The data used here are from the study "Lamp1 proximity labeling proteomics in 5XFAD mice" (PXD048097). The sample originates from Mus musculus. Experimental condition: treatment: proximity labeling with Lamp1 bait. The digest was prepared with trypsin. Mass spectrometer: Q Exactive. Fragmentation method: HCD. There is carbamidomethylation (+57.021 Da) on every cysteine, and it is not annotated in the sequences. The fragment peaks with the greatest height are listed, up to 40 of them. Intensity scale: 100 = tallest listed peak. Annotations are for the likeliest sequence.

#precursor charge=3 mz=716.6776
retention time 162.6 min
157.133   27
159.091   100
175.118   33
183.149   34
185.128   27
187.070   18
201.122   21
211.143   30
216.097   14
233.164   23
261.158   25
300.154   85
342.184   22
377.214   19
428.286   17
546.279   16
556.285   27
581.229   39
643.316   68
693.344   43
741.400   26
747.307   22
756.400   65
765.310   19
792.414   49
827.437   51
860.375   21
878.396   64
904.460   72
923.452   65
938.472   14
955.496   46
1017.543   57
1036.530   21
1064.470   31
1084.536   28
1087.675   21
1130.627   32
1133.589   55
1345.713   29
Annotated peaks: 159.091 W immonium, 643.316 y5, 756.400 y6, 878.396 b8, 827.437 y7, 955.496 y8, 581.229 b5, 175.118 y1, 1064.470 b9, 1084.536 y9, 556.285 y4, 747.307 b7-H2O, 201.122 int. SL, 765.310 b7, 187.070 int. GE, 938.472 y8-NH3
Proposed peptides:
* HGEQEPSLWEQALSYFAR [0.99]
Mods: none
Monoisotopic mass: 2147.0072 Da
Precursor mass error: +1.7 ppm
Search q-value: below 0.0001
Protein's organism: Mus musculus
Probable second peptide in the scan: LADLFGWSQLIYNHITTR, 3+, precursor 716.71. Ions: 185.128 b2, 300.154 b3, 377.214 y3, 741.400 y6, 904.460 y7, 1017.543 y8, 1130.627 y9, 1345.713 y11